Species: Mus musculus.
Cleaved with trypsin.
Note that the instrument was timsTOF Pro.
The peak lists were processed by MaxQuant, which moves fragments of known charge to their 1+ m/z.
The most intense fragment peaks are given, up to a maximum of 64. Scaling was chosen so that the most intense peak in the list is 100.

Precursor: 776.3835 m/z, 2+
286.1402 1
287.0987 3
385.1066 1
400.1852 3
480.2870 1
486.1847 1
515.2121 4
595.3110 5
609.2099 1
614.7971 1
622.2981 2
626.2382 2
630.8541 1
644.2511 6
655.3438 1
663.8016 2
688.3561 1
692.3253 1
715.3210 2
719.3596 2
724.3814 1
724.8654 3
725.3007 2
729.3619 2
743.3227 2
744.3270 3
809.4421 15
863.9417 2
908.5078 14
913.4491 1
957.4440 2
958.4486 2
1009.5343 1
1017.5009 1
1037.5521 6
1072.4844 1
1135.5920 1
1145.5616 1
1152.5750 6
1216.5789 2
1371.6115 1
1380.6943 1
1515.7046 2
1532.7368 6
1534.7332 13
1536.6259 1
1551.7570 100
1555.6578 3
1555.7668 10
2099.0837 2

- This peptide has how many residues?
  13 residues long.

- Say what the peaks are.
  480.29 → y4
595.31 → y5 +D
809.44 → y6 +K[+86.0368]
908.51 → y7 +V
1037.55 → y8 +E
1152.58 → y9 +D
1380.69 → y11 +DL
719.36 → y12++ +G
287.10 → b3 +NGD
400.19 → b4 +L
515.21 → b5 +D
644.25 → b6 +E
743.32 → b7 +V
957.44 → b8 +K[+86.0368]
1072.48 → b9 +D
626.24 → b6-H2O
725.30 → b7-H2O
1551.76 → p
286.14 → internal-GDL

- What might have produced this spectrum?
  NGDLDEVK[+86.0368]DYVAK
Confidence: 90%

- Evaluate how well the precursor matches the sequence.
  Since the calculated m/z is 776.3805, the error works out to +3.9 ppm.

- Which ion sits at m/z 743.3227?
  Ion: b7. m/z: 743.3227. Corresponds to the first 7 residues (NGDLDEV), charge 1+.

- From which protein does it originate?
  Myotrophin (Mtpn, P62774), residues 12 to 24.